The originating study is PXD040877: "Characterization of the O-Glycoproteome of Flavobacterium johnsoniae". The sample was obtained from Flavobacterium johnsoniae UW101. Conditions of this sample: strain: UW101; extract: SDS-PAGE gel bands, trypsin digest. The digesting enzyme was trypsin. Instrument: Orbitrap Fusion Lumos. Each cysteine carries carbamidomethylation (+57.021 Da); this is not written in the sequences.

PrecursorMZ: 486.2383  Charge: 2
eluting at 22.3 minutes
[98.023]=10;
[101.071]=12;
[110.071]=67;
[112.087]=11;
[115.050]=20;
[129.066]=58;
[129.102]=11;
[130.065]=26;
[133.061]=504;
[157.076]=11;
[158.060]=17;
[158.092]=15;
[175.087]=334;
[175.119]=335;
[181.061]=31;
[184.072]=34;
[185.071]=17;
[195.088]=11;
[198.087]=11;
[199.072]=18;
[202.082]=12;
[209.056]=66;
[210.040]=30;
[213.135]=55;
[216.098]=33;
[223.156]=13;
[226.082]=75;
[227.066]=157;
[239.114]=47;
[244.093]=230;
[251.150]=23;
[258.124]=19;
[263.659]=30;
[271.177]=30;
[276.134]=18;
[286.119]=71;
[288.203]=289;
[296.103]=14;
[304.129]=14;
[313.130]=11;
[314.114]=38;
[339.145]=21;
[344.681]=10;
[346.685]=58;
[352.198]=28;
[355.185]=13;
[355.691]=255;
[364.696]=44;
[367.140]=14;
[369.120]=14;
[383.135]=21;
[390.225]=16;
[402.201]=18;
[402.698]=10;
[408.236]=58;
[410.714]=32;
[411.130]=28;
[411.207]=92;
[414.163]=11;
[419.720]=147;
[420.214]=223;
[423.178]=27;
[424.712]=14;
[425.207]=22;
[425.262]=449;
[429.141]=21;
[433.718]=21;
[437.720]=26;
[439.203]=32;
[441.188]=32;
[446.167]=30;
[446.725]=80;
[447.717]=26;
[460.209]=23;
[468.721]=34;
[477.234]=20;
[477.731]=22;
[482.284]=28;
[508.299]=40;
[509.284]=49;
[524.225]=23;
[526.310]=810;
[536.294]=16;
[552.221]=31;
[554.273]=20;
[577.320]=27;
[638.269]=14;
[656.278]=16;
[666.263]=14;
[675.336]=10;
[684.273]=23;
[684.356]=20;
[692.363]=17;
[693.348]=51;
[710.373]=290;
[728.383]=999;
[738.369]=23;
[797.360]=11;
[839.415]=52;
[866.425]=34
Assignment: DQW[+15.9949]THLR, probability 0.90
Chemical formula: C42H62N14O13
Monoisotopic mass: 970.4621 Da
Error: -0.0 ppm
Backbone bonds with an ion: 5 of 6
Source protein: Hypothetical lipoprotein (Fjoh_1393, A5FK44)
Observed mass: 970.462 Da
Annotation:
175.119 → y_1
288.203 → y_2
425.262 → y_3
526.310 → y_4
263.659 → y_4^2
728.383 → y_5
364.696 → y_5^2
244.093 → b_2
446.167 → b_3
684.273 → b_5
797.360 → b_6
158.092 → y_1-17
271.177 → y_2-17
408.236 → y_3-17
508.299 → y_4-18
509.284 → y_4-17
710.373 → y_5-18
355.691 → y_5-18^2
839.415 → y_6-17
419.720 → y_6-18^2
420.214 → y_6-17^2
226.082 → b_2-18
227.066 → b_2-17
429.141 → b_3-17
666.263 → b_5-18
216.098 → a_2
656.278 → a_5
477.234 → p-18^2
223.156 → int(HL-28)
239.114 → int(TH)
251.150 → int(HL)
276.134 → int(W[+15.9949]T-28)
286.119 → int(W[+15.9949]T-18)
304.129 → int(W[+15.9949]T)
352.198 → int(THL)
423.178 → int(W[+15.9949]TH-18)
441.188 → int(W[+15.9949]TH)
554.273 → int(W[+15.9949]THL)
101.071 → Q immonium
110.071 → H immonium
112.087 → R-17 immonium
477.731 → p-18^2+i